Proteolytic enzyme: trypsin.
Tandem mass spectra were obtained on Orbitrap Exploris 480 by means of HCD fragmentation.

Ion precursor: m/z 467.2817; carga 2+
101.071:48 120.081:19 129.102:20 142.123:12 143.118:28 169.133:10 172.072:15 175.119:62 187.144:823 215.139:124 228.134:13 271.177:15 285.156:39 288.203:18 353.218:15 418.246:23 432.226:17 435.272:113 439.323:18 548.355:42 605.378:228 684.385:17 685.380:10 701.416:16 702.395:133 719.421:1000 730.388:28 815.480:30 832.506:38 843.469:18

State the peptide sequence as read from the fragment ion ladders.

Precursor record: m/z 467.2817 | charge 2+ | neutral mass 932.549 Da.

y ions: C-terminus first, starting mass water plus a proton (19.018):
y1 175.119: +156.101 = R
y2 288.203: +113.084 = L/I
y3 435.272: +147.069 = F
y4 548.355: +113.083 = L/I
y5 605.378: +57.023 = G
y6 719.421: +114.043 = N
y7 832.506: +113.085 = L/I
End of the y ladder to MH+: 101.05 = T

Matched to TLNGLFIR, 932.544 Da calc. Note that the steps do not separate L from I.

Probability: 0.99
Labelled peaks: imm(F) at 120.081 | int NG at 172.072 | y1 at 175.119 | a2 at 187.144 | b2 at 215.139 | int LN at 228.134 | y2-NH3 at 271.177 | int LNG at 285.156 | y2 at 288.203 | y3-NH3 at 418.246 | int NGLF at 432.226 | y3 at 435.272 | y4 at 548.355 | y5 at 605.378 | y6-NH3 at 702.395 | y6 at 719.421 | y7-NH3 at 815.480 | y7 at 832.506